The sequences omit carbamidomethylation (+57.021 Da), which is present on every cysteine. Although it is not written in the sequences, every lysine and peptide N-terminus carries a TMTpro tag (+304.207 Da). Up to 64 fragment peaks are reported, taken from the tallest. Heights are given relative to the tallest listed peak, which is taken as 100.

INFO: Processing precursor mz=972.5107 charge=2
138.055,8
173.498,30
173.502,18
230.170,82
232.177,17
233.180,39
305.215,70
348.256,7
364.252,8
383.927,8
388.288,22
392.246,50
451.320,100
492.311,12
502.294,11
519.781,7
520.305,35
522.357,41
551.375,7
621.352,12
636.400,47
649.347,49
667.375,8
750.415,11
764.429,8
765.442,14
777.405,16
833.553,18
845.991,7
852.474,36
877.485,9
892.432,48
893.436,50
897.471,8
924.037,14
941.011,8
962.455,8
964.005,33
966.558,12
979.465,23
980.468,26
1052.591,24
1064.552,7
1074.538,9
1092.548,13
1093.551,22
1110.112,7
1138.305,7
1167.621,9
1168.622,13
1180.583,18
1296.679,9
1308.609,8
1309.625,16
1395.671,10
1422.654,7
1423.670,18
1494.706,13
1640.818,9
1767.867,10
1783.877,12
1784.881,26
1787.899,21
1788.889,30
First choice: SQEQDSLSENAK, 99%
Mass error: -1.3 ppm
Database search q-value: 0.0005
From protein: Golgin B1 (Golgb1, G3V6A8)
Position in protein: 1774-1785
Organism: Rattus norvegicus
Residues whose order the peaks leave open: none
Explained peaks: 451.320 = y1 | 305.215 = intact tag | 392.246 = b1 | 893.436 = b5 M+1 | 649.347 = b3 | 892.432 = b5 | 636.400 = y3 | 522.357 = y2 | 852.474 = y5 | 520.305 = b2 | 964.005 = prec-17^2 | 980.468 = b6 M+1 | 1052.591 = y7 | 979.465 = b6 | 777.405 = b4 | 765.442 = y4 | 1168.622 = y8 M+1 | 1092.548 = b7 | 492.311 = a2 | 621.352 = a3 | 502.294 = b2-18 | 1167.621 = y8 | 1074.538 = b7-18 | 364.252 = a1 | 1064.552 = a7 | 1422.654 = b10

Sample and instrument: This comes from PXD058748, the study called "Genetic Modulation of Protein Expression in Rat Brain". Sample organism: Rattus norvegicus. Conditions of this sample: material: whole brain. The peptides come from proteins digested with trypsin. Mass spectrometer: Orbitrap Fusion. Fragmentation method: HCD.